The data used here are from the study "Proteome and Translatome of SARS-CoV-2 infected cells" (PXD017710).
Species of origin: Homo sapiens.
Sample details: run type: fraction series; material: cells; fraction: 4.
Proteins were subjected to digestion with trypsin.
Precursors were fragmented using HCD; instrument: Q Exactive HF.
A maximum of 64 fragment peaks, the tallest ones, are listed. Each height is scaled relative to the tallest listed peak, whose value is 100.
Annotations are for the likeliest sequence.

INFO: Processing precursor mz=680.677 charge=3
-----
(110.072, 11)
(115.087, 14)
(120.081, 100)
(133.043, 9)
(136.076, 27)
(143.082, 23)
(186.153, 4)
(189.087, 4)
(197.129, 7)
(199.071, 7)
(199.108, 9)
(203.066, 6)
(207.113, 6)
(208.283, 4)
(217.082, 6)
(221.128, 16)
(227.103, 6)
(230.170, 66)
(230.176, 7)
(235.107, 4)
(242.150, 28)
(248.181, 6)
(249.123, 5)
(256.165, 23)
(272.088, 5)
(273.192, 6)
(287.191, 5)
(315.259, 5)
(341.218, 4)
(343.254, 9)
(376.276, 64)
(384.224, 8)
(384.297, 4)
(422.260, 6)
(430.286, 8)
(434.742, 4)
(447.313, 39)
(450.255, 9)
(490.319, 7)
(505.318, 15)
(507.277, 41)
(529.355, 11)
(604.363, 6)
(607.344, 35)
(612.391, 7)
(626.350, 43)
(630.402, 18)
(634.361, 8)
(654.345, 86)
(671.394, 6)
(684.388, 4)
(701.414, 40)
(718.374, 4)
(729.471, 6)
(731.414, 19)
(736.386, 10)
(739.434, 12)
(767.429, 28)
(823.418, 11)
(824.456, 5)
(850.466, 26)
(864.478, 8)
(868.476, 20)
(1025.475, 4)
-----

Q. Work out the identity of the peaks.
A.
376.28 → y1 +K[TMT6plex]
447.31 → y2 +A
607.34 → y3 +C[Carbamidomethyl]
736.39 → y4 +E
823.42 → y5 +S
1025.48 → y7 +SD
287.19 → b1 +[TMT6plex]-G
450.26 → b2 +Y
507.28 → b3 +G
654.35 → b4 +F
767.43 → b5 +I
868.48 → b6 +T
430.29 → y2-NH3
718.37 → y4-H2O
850.47 → b6-H2O
422.26 → a2
626.35 → a4
739.43 → a5
189.09 → int. SE-CO
199.07 → int. SE-H2O
203.07 → int. SD
207.11 → int. FS-CO
217.08 → int. SE
221.13 → int. TF-CO
235.11 → int. FS
249.12 → int. TF
120.08 → immonium F
133.04 → immonium C(cam)
136.08 → immonium Y
230.17 → whole tag

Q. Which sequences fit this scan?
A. [TMT6plex]-GYGFITFSDSEC[Carbamidomethyl]AK[TMT6plex] (confidence 99%)
Probable second peptide in the scan: [TMT6plex]-ISVTVSETFDPEEK[TMT6plex]/3 at m/z 680.37, with y2 505.32, b3 529.36, b4 630.40, y3 634.36, b5 729.47, y4 731.41